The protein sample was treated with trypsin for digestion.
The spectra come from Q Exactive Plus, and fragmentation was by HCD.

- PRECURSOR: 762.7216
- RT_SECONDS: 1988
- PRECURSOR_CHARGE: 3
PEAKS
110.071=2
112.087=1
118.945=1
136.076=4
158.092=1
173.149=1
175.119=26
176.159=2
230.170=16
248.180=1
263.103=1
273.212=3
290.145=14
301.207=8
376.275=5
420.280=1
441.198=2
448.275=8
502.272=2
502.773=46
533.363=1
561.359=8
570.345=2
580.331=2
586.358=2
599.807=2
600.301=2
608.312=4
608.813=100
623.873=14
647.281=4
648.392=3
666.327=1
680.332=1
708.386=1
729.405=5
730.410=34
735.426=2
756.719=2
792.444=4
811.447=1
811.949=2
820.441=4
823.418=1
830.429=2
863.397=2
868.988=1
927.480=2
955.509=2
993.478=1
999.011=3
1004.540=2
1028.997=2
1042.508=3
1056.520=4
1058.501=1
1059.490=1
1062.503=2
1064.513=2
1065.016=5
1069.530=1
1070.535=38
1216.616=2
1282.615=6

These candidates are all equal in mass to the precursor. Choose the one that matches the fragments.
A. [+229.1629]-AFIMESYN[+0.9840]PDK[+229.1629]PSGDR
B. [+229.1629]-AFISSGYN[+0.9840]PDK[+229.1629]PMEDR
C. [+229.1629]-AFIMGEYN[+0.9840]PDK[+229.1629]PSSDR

B
Tally of matched b and y ions: 11 for A, 22 for B and 10 for C.

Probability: 0.99
Peak assignments: {"112.087": "imm R-17", "136.076": "imm Y", "158.092": "y1-17", "175.119": "y1", "230.170": "cleaved tag", "273.212": "a1", "290.145": "y2", "301.207": "b1", "420.280": "a2", "448.275": "b2", "502.773": "y6^2", "533.363": "a3", "561.359": "b3", "570.345": "PDK[+229.1629] internal", "586.358": "K[+229.1629]PM internal", "599.807": "y8-18^2", "600.301": "y8-17^2", "608.813": "y8^2", "647.281": "y5", "648.392": "b4", "666.327": "y9^2", "735.426": "b5", "756.719": "prec-18^3", "792.444": "b6", "820.441": "b11^2", "863.397": "y13^2", "927.480": "PDK[+229.1629]PME internal", "955.509": "b7", "993.478": "y15^2", "999.011": "b14^2", "1004.540": "y6", "1056.520": "b15^2", "1070.535": "b8", "1216.616": "y8", "1282.615": "b10"}